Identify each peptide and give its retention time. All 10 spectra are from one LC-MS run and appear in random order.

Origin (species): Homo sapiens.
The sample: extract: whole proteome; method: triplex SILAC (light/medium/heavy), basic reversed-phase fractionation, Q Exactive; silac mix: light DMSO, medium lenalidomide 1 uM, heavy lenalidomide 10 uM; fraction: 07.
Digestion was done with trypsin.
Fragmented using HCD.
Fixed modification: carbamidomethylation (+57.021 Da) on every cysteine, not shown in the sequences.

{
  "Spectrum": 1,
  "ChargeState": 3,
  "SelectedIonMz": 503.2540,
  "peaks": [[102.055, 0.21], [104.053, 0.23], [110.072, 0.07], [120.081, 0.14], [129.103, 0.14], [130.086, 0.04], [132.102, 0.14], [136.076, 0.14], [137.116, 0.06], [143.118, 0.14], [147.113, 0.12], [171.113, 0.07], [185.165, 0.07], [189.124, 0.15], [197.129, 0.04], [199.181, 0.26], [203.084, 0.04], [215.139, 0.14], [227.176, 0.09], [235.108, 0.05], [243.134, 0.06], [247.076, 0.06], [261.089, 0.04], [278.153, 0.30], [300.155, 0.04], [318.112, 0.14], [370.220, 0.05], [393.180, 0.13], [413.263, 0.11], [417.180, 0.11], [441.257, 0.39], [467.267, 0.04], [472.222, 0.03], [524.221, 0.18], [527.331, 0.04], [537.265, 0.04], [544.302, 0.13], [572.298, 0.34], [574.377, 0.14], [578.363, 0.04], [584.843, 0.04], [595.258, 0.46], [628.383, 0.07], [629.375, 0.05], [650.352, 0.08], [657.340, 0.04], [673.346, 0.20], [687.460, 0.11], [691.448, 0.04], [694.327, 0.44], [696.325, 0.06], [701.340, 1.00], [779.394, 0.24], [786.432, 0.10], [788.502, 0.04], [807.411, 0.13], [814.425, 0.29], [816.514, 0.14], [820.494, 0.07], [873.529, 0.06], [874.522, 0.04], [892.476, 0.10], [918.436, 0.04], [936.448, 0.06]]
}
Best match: RGVGAMEIVAMDMK
Posterior probability: 0.99
Lower-ranked matches: none found
Matched peaks: {"102.055": "immonium E", "104.053": "immonium M", "129.103": "y1-H2O+", "130.086": "y1-NH3+", "143.118": "int. VA-CO", "147.113": "y1+", "171.113": "int. VA", "203.084": "int. AM", "215.139": "int. EI-CO", "243.134": "int. EI", "247.076": "int. MD", "261.089": "int. ME", "278.153": "y2+", "318.112": "int. AMD", "370.220": "b4+", "393.180": "y3+", "413.263": "a5+", "417.180": "int. VAMD", "441.257": "b5+", "524.221": "y4+", "544.302": "a6+", "572.298": "b6+", "595.258": "y5+", "673.346": "a7+", "694.327": "y6+", "701.340": "b7+", "786.432": "a8+", "807.411": "y7+", "814.425": "b8+", "918.436": "y8-H2O+", "936.448": "y8+"}
Retention time: 61.2 min

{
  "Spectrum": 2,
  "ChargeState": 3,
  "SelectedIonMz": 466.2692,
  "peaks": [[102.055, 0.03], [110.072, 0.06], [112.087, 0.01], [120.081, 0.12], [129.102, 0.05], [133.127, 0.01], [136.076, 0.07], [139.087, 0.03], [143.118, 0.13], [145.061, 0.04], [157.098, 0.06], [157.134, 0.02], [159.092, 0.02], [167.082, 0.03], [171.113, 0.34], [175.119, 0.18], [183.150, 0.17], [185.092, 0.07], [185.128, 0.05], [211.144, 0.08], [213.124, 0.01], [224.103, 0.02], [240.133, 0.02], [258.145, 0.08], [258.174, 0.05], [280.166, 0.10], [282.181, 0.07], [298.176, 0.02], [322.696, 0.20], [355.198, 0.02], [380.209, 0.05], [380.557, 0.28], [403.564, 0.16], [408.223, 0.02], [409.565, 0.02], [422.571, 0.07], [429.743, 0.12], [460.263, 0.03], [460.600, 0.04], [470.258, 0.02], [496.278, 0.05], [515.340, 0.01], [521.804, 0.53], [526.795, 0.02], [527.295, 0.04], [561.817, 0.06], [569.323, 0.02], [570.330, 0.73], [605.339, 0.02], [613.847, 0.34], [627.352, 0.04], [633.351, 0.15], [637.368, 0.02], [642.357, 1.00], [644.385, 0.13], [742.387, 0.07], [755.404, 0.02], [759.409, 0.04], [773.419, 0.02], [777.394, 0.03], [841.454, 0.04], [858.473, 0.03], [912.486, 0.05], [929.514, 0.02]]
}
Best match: LGSPLAVDEALRR
Posterior probability: 0.99
Lower-ranked matches: none found
Matched peaks: {"102.055": "immonium E", "112.087": "immonium R-NH3", "143.118": "a2+", "145.061": "int. GS", "157.098": "int. SP-CO", "157.134": "int. LA-CO", "167.082": "int. SP-H2O", "171.113": "b2+", "175.119": "y1+", "183.150": "int. PL-CO", "185.092": "int. SP", "185.128": "int. LA", "211.144": "int. PL", "240.133": "b3-H2O+", "258.145": "b3+", "258.174": "y4++", "280.166": "int. SPL-H2O", "282.181": "int. PLA", "298.176": "int. SPL", "322.696": "y5++", "355.198": "b4+", "380.209": "y6++", "380.557": "y10+++", "409.565": "y11+++", "429.743": "y7++", "460.263": "precursor-H2O+++", "460.600": "precursor-H2O+++ M+1", "496.278": "int. PLAVD", "515.340": "y4+", "521.804": "y9++", "561.817": "y10-NH3++", "570.330": "y10++", "605.339": "y11-NH3++", "613.847": "y11++", "627.352": "y5-NH3+", "633.351": "y12-H2O++", "642.357": "y12++", "644.385": "y5+", "742.387": "y6-NH3+", "759.409": "y6+", "841.454": "y7-NH3+", "858.473": "y7+", "912.486": "y8-NH3+", "929.514": "y8+"}
Retention time: 53.1 min

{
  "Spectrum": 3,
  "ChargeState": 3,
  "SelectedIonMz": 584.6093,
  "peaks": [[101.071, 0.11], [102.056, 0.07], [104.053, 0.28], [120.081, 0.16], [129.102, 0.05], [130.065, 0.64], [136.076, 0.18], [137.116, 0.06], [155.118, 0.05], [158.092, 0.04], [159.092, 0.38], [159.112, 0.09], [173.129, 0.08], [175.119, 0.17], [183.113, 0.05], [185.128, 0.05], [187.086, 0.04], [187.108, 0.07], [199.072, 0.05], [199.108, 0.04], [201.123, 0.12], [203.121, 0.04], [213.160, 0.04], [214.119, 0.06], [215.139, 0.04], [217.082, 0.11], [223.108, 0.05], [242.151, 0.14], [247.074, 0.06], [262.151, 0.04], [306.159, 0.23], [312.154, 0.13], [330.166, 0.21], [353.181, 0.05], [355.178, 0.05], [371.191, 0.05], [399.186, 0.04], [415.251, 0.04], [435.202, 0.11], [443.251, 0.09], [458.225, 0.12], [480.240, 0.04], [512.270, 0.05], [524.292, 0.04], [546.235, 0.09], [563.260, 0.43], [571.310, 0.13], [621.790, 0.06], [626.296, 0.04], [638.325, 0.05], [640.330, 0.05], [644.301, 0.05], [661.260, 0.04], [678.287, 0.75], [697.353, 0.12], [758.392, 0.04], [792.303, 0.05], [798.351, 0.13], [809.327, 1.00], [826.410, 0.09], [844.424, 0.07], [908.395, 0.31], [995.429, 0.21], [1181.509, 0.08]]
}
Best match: ISELQWSVMDQEMR
Posterior probability: 0.99
Lower-ranked matches: none found
Matched peaks: {"101.071": "immonium Q", "102.056": "immonium E", "104.053": "immonium M", "158.092": "y1-NH3+", "159.092": "immonium W", "159.112": "int. SV-CO", "173.129": "a2+", "175.119": "y1+", "183.113": "b2-H2O+", "187.108": "int. SV", "199.072": "int. SE-H2O", "201.123": "b2+", "217.082": "int. SE", "242.151": "int. LQ", "247.074": "int. MD", "306.159": "y2+", "312.154": "b3-H2O+", "330.166": "b3+", "353.181": "int. ELQ-H2O", "371.191": "int. ELQ", "435.202": "y3+", "443.251": "b4+", "458.225": "int. SELQ", "546.235": "y4-NH3+", "563.260": "y4+", "571.310": "b5+", "661.260": "y5-NH3+", "678.287": "y5+", "792.303": "y6-NH3+", "809.327": "y6+", "826.410": "b7-H2O+", "844.424": "b7+", "908.395": "y7+", "995.429": "y8+", "1181.509": "y9+"}
Retention time: 71.5 min

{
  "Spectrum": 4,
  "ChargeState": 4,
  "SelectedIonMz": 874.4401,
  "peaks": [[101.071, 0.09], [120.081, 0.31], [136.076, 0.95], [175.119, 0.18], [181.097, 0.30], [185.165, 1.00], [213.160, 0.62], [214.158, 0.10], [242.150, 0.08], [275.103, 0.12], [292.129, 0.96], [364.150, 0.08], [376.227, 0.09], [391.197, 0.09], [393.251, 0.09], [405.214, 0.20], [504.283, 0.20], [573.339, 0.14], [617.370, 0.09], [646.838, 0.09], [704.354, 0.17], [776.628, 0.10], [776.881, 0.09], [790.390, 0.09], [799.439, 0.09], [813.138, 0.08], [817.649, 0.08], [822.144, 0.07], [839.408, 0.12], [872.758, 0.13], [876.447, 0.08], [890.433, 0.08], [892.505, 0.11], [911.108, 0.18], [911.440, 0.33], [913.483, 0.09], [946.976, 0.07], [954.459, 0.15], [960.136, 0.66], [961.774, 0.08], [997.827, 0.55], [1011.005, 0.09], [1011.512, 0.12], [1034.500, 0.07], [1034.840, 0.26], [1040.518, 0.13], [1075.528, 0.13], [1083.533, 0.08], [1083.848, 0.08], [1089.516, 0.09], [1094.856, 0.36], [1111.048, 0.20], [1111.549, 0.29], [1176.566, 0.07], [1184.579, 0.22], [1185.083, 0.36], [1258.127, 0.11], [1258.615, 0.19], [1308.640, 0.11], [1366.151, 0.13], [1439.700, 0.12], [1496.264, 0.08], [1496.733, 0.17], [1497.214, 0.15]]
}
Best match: LVYQIFDTFFAEQIEKDDREDKENAFKR
Posterior probability: 0.99
Lower-ranked matches: none found
Matched peaks: {"101.071": "immonium Q", "120.081": "immonium F", "136.076": "immonium Y", "175.119": "y1+", "185.165": "a2+", "213.160": "b2+", "242.150": "int. QI", "292.129": "int. YQ", "364.150": "int. FDT", "376.227": "b3+", "391.197": "int. VYQ", "405.214": "int. YQI", "504.283": "b4+", "617.370": "b5+", "646.838": "y10++", "704.354": "y11++", "872.758": "y21+++", "890.433": "y14++", "892.505": "y7+", "911.108": "b22+++", "911.440": "b22+++ M+1", "946.976": "y15++", "960.136": "y23+++", "997.827": "y24+++", "1011.005": "y16++", "1011.512": "y16++ M+1", "1040.518": "y25+++", "1075.528": "y17++", "1094.856": "y26+++", "1111.048": "y18++", "1111.549": "y18++ M+1", "1184.579": "y19++", "1185.083": "y19++ M+1", "1258.127": "y20++", "1308.640": "y21++", "1366.151": "b22++", "1439.700": "y23++"}
Retention time: 84.0 min

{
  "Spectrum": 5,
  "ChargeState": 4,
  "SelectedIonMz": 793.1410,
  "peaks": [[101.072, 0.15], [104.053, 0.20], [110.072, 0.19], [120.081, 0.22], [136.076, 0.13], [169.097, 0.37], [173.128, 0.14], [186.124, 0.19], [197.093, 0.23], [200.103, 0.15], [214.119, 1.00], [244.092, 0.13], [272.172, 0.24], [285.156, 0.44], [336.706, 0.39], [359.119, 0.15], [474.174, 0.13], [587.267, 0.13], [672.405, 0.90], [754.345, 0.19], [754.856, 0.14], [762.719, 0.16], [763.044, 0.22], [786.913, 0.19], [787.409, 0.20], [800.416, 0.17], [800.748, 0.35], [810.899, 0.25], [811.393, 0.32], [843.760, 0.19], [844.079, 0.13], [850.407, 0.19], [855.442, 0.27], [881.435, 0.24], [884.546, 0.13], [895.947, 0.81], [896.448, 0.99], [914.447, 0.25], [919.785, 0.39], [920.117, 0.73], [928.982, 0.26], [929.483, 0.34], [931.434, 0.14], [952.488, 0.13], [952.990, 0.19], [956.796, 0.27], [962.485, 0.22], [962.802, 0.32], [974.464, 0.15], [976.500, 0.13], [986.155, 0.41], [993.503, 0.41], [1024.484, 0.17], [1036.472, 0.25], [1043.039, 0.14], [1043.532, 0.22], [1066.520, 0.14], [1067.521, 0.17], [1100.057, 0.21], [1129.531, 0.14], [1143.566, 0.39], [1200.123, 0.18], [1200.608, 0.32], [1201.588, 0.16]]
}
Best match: VNAQDNELSNVEFHCGRAEDLVPTLVSR
Posterior probability: 0.99
Lower-ranked matches: none found
Matched peaks: {"101.072": "immonium Q", "110.072": "immonium H", "120.081": "immonium F", "186.124": "a2+", "197.093": "b2-NH3+", "200.103": "int. AQ", "214.119": "b2+", "244.092": "int. QD", "285.156": "b3+", "336.706": "y6++", "359.119": "int. DNE", "672.405": "y6+", "762.719": "y20+++", "786.913": "y14++", "787.409": "y14++ M+1", "800.416": "y21+++", "800.748": "y21+++ M+1", "855.442": "y15++", "881.435": "y23+++", "884.546": "y8+", "919.785": "y24+++", "920.117": "y24+++ M+1", "928.982": "y16++", "929.483": "y16++ M+1", "962.485": "y25+++", "986.155": "y26+++", "993.503": "y17++", "1043.039": "y18++", "1043.532": "y18++ M+1", "1100.057": "y19++", "1143.566": "y20++", "1200.123": "y21++"}
Retention time: 69.1 min

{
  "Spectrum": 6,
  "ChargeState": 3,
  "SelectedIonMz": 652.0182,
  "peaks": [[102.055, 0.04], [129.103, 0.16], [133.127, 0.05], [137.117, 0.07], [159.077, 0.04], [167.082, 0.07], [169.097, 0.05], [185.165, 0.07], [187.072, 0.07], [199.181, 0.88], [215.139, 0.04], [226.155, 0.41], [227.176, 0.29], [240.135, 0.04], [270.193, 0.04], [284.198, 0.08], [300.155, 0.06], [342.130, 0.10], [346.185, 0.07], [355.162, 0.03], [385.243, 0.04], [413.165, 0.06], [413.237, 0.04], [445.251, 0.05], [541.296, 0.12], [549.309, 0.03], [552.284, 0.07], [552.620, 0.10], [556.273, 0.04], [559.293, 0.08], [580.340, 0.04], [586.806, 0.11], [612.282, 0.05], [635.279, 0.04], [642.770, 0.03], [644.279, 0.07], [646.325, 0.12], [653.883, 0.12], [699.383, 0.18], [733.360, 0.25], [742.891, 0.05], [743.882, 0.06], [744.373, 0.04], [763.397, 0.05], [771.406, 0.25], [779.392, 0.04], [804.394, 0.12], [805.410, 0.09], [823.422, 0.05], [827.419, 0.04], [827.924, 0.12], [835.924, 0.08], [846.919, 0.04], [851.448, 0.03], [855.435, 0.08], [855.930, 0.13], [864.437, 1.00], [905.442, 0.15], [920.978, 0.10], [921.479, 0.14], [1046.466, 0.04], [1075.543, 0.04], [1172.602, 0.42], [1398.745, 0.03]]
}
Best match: LLGEGSPKPGITASSNVNGR
Posterior probability: 0.99
Lower-ranked matches: none found
Matched peaks: {"102.055": "immonium E", "159.077": "int. AS", "187.072": "int. GE", "199.181": "a2+", "215.139": "int. IT", "226.155": "int. PK", "227.176": "b2+", "284.198": "b3+", "300.155": "int. LGE", "346.185": "y3+", "385.243": "a4+", "413.237": "b4+", "445.251": "y4+", "559.293": "y5+", "586.806": "y12++", "646.325": "y6+", "699.383": "y14++", "733.360": "y7+", "742.891": "y15++", "771.406": "y16++", "804.394": "y8+", "827.419": "y17-NH3++", "835.924": "y17++", "855.435": "y18-H2O++", "855.930": "y18-NH3++", "864.437": "y18++", "905.442": "y9+", "920.978": "y19++", "921.479": "y19++ M+1", "1075.543": "y11+", "1172.602": "y12+"}
Retention time: 37.9 min

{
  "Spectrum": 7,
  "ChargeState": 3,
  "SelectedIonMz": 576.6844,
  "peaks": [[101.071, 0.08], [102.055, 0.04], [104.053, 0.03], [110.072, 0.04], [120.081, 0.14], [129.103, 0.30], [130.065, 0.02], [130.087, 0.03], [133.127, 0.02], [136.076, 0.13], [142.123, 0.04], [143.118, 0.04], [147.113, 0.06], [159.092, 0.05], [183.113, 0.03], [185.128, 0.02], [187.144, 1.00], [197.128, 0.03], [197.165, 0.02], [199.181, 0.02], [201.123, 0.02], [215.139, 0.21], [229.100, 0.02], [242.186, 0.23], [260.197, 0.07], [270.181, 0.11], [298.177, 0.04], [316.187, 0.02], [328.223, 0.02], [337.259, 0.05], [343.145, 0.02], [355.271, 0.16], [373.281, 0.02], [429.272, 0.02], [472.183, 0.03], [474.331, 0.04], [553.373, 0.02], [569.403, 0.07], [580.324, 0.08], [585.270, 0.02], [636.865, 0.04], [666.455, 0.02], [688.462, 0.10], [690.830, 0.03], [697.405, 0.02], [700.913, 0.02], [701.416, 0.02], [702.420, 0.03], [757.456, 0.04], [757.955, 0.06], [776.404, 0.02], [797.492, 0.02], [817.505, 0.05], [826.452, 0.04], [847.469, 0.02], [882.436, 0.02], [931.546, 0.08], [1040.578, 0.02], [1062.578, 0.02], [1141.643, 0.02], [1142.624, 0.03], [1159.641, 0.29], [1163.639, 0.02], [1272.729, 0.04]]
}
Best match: TILKIPMNELTTILK
Posterior probability: 0.99
Lower-ranked matches: none found
Matched peaks: {"102.055": "immonium E", "104.053": "immonium M", "129.103": "y1-H2O+", "130.087": "y1-NH3+", "147.113": "y1+", "187.144": "y3++", "197.128": "b2-H2O+", "215.139": "b2+", "229.100": "int. PM", "242.186": "y2-H2O+", "260.197": "y2+", "298.177": "int. LTT-H2O", "316.187": "int. LTT", "328.223": "b3+", "343.145": "int. PMN", "355.271": "y3-H2O+", "373.281": "y3+", "429.272": "int. LTTI", "472.183": "int. PMNE", "474.331": "y4+", "569.403": "b5+", "580.324": "y10++", "585.270": "int. PMNEL", "636.865": "y11++", "666.455": "b6+", "688.462": "y6+", "700.913": "y12++", "701.416": "y12++ M+1", "757.456": "y13++", "757.955": "y13++ M+1", "797.492": "b7+", "817.505": "y7+", "931.546": "y8+", "1040.578": "b9+", "1062.578": "y9+", "1142.624": "y10-NH3+", "1159.641": "y10+", "1272.729": "y11+"}
Retention time: 87.3 min

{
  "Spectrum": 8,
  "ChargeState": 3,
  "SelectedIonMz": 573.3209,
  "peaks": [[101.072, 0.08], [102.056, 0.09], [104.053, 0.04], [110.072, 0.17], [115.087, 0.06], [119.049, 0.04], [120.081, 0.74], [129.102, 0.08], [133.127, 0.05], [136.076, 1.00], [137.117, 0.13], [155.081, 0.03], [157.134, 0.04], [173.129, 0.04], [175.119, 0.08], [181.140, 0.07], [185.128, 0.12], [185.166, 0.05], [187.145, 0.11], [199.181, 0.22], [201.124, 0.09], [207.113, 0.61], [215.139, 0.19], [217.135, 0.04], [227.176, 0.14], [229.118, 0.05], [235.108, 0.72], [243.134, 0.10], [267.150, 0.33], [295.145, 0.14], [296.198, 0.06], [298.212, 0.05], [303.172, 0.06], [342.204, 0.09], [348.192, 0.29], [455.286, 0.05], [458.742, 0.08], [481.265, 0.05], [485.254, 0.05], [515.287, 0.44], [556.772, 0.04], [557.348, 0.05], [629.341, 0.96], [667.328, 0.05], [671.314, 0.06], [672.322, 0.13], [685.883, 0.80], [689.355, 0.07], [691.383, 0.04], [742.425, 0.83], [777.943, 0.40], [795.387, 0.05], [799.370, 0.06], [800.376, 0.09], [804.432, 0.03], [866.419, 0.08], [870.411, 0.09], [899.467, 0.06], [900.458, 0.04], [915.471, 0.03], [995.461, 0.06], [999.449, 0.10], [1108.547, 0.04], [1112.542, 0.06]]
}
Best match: YALLLDIVQPTCRR
Posterior probability: 0.99
Lower-ranked matches: none found
Matched peaks: {"101.072": "immonium Q", "136.076": "immonium Y", "157.134": "int. AL-CO", "175.119": "y1+", "185.128": "int. AL", "199.181": "int. LL-CO", "201.124": "int. LD-CO", "207.113": "a2+", "227.176": "int. LL", "229.118": "int. LD", "235.108": "b2+", "298.212": "int. ALL", "342.204": "int. LLD", "348.192": "b3+", "455.286": "int. LLLD", "458.742": "y7++", "515.287": "y8++", "629.341": "y10++", "672.322": "y5-NH3+", "685.883": "y11++", "689.355": "y5+", "742.425": "y12++", "777.943": "y13++", "800.376": "y6-NH3+"}
Retention time: 74.4 min

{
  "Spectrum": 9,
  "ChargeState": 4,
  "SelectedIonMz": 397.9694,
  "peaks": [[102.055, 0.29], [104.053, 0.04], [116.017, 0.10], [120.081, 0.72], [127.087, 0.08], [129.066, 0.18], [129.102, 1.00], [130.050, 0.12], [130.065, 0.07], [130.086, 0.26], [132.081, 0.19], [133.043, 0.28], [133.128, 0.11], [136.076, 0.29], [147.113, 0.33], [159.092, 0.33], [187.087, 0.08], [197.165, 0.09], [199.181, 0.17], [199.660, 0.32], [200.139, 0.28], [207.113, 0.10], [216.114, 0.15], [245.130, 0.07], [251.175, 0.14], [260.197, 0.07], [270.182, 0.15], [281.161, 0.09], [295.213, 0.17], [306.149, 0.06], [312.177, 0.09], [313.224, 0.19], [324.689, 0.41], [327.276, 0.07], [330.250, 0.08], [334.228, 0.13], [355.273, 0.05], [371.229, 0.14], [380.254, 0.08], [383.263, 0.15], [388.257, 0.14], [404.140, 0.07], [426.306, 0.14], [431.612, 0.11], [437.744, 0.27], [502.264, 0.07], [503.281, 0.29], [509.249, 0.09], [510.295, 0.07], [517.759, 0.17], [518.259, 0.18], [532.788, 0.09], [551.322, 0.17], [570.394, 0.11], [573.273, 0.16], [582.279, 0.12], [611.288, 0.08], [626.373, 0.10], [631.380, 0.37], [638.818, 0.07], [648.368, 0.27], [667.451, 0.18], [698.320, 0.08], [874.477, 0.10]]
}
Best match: AKLIECGWKDQLK
Posterior probability: 0.99
Lower-ranked matches: none found
Matched peaks: {"102.055": "immonium E", "129.102": "y1-H2O+", "130.086": "y1-NH3+", "133.043": "immonium C(cam)", "147.113": "y1+", "159.092": "immonium W", "200.139": "b2+", "260.197": "y2+", "295.213": "b3-H2O+", "313.224": "b3+", "355.273": "int. KLI", "371.229": "y3-NH3+", "388.257": "y3+", "404.140": "int. CGW", "426.306": "b4+", "437.744": "y7++", "503.281": "y4+", "509.249": "y8-NH3++", "517.759": "y8++", "518.259": "y8++ M+1", "573.273": "y9-H2O++", "582.279": "y9++", "631.380": "y5+", "638.818": "y10++", "874.477": "y7+"}
Retention time: 39.9 min

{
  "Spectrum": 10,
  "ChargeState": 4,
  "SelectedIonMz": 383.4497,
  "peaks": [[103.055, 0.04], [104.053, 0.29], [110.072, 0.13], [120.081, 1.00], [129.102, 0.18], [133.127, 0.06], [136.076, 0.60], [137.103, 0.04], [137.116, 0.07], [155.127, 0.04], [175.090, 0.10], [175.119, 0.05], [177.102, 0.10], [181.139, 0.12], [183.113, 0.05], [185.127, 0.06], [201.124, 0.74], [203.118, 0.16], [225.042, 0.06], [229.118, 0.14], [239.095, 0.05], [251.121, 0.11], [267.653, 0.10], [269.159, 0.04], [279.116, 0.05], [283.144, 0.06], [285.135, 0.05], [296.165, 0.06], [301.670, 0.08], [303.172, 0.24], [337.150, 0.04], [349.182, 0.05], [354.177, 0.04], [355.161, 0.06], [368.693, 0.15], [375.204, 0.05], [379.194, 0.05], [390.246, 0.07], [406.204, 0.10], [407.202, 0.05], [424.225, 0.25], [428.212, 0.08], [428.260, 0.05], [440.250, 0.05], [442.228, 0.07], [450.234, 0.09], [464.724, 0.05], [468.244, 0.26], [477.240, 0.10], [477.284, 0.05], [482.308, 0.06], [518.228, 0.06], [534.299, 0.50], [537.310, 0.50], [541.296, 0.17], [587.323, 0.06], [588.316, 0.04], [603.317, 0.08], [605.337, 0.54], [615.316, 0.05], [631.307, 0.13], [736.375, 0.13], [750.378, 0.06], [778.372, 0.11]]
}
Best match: QDKIYFMAGSSRK
Posterior probability: 0.99
Lower-ranked matches: none found
Matched peaks: {"104.053": "immonium M", "120.081": "immonium F", "129.102": "y1-H2O+", "136.076": "immonium Y", "251.121": "int. FM-CO", "267.653": "y5++", "279.116": "int. FM", "303.172": "y6++", "354.177": "b3-H2O+", "355.161": "b3-NH3+", "368.693": "y7++", "379.194": "precursor-NH3++++", "390.246": "y3+", "424.225": "int. IYF", "442.228": "y8++", "468.244": "y12+++", "477.284": "y4+", "534.299": "y5+", "587.323": "y6-H2O+", "588.316": "y6-NH3+", "605.337": "y6+", "631.307": "b5-NH3+", "736.375": "y7+", "778.372": "b6-NH3+"}
Retention time: 29.4 min